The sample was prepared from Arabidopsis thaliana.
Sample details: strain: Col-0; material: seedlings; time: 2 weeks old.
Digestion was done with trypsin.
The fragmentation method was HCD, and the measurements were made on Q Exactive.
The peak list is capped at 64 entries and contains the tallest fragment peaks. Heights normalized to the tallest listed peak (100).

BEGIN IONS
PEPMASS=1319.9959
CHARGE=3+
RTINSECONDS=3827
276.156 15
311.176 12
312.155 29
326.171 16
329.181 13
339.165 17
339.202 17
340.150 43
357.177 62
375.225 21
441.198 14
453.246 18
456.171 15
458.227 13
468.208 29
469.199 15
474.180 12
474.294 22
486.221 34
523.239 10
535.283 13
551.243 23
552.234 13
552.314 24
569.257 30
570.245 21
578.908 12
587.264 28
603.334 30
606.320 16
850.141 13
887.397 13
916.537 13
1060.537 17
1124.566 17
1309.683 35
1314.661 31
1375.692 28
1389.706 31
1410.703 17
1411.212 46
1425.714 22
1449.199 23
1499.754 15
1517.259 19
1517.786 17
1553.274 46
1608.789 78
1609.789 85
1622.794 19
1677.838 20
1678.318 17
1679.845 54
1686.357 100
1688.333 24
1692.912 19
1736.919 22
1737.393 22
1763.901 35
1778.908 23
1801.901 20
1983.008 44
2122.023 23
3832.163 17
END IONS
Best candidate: QDIETPGLANVAATVMNLHGFVAPSDYETSLIEVVEK
Posterior probability: 0.90
Molecular formula: C175H277N43O59S | Monoisotopic mass: 3956.9717 Da | Precursor error: -1.5 ppm | Backbone bonds with an ion: 16 of 36 | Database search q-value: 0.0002 | Neutral mass: 3956.966 Da
Peak identities: 276.156 y2 +EK | 375.225 y3 +V | 474.294 y4 +V | 603.334 y5 +E | 916.537 y8 +SLI | 1309.683 y11 +YET | 1608.789 y14 +PSD | 1679.845 y15 +A | 1778.908 y16 +V | 1983.008 y18 +GF | 1060.537 y19²⁺ +H | 1410.703 y26²⁺ | 1517.259 y28²⁺ +NV | 1686.357 y32²⁺ | 1736.919 y33²⁺ +T | 357.177 b3 +QDI | 486.221 b4 +E | 587.264 b5 +T | 1678.318 b32²⁺ | 1677.838 y32-NH3²⁺ | 339.165 b3-H2O | 340.150 b3-NH3 | 468.208 b4-H2O | 469.199 b4-NH3 | 569.257 b5-H2O | 570.245 b5-NH3 | 329.181 a3 | 458.227 a4 | 339.202 internal-PGLA | 453.246 internal-PGLAN | 552.314 internal-PGLANV | 1411.212 y26²⁺ isotope | 1609.789 y14 isotope